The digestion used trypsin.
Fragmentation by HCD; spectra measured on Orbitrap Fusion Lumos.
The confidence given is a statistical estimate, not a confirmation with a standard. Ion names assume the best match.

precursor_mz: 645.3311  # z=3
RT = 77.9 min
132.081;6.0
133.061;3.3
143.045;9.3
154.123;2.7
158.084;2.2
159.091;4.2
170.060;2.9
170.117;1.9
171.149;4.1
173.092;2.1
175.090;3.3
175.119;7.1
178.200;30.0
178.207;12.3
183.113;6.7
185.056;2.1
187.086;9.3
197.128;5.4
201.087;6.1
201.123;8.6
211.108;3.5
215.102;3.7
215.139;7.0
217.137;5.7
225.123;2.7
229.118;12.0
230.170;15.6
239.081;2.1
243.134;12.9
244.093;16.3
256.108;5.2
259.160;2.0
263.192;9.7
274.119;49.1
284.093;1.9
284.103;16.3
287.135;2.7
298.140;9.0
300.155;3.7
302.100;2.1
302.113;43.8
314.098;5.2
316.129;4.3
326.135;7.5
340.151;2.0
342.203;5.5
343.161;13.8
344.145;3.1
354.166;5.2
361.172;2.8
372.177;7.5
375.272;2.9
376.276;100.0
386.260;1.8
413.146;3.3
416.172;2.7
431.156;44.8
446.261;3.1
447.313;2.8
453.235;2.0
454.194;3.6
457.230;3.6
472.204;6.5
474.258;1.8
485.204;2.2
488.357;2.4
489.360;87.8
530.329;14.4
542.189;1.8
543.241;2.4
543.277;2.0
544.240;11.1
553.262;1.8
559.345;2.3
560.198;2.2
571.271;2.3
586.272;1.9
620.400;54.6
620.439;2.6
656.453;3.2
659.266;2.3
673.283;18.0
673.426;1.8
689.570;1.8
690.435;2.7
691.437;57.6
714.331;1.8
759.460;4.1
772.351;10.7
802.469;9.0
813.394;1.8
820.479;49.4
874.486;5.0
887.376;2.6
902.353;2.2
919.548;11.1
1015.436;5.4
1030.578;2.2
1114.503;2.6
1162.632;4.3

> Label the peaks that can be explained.
159.091,imm. W
173.092,internal-EA-CO
201.087,internal-EA
201.123,internal-EV-CO
211.108,internal-EV-H2O
215.102,internal-VD
215.139,internal-EI-CO
225.123,internal-EI-H2O
229.118,internal-EV
230.170,intact tag
243.134,internal-EI
244.093,internal-DQ
274.119,a2
284.103,b2-H2O
300.155,internal-VEA
302.113,b2
316.129,internal-WE
326.135,internal-EVD-H2O
342.203,internal-IEV
343.161,internal-VDQ
344.145,internal-EVD
354.166,internal-EIE-H2O
372.177,internal-EIE
376.276,y1
413.146,b3-H2O
431.156,b3
457.230,internal-IEVD
472.204,internal-EVDQ
489.360,y2
544.240,b4
620.400,y3
673.283,b5
673.426,y4-H2O
691.437,y4
772.351,b6
802.469,y5-H2O
820.479,y5
887.376,b7
919.548,y6
1015.436,b8
1030.578,y7-NH3
1114.503,b9
1162.632,y8

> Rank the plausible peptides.
DWEIEVDQVEAMIK[TMT6plex], 0.99

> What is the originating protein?
Interferon-inducible GTPase 1 (Iigp1, Q9QZ85), residues 333 to 346.

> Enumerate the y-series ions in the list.
y1, y2, y3, y4, y5, y6 and y8.

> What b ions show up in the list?
b2, b3, b4, b5, b6, b7, b8 and b9.